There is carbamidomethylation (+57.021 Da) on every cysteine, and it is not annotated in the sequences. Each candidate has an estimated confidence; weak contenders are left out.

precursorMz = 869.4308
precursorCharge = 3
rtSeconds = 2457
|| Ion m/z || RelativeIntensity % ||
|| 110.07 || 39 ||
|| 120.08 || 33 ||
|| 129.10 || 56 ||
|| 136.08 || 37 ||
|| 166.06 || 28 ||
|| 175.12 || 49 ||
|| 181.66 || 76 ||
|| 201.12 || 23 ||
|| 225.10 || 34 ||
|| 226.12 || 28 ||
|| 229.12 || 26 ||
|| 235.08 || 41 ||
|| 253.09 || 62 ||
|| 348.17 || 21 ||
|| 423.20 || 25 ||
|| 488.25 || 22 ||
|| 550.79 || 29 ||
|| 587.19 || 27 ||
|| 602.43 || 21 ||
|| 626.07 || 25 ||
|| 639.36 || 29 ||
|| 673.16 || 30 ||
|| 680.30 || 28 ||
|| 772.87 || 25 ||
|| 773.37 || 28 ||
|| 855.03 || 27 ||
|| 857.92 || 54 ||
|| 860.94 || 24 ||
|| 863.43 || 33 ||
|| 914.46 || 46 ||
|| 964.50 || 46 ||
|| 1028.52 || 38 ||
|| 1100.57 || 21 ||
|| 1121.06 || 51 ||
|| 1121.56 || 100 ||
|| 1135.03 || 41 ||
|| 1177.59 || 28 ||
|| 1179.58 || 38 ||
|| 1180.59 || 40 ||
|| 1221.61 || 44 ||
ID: [Formyl]-HSLGQEVIGIGGSQDESEVPVRER
Conf.: low
Next best: none
Marked peaks: 110.07 -> imm. H; 166.06 -> b1; 175.12 -> y1; 201.12 -> internal SL; 225.10 -> a2; 229.12 -> internal EV; 235.08 -> b2-H2O; 253.09 -> b2; 348.17 -> b3-H2O; 423.20 -> b4; 550.79 -> y9++; 639.36 -> y5-NH3; 680.30 -> b6; 772.87 -> y14++; 773.37 -> y14++ iso1; 857.92 -> y16++; 863.43 -> precursor-H2O+++; 914.46 -> y17++; 1028.52 -> y19++; 1100.57 -> y9; 1121.06 -> y21++; 1121.56 -> y21++ iso1

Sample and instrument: The material is from Mus musculus. Experimental condition: material: keratinocytes; genotype: Cre-inducible TurboID-MAP3K1 transgenic. The enzyme used for digestion was trypsin. Instrument: Orbitrap Eclipse, HCD.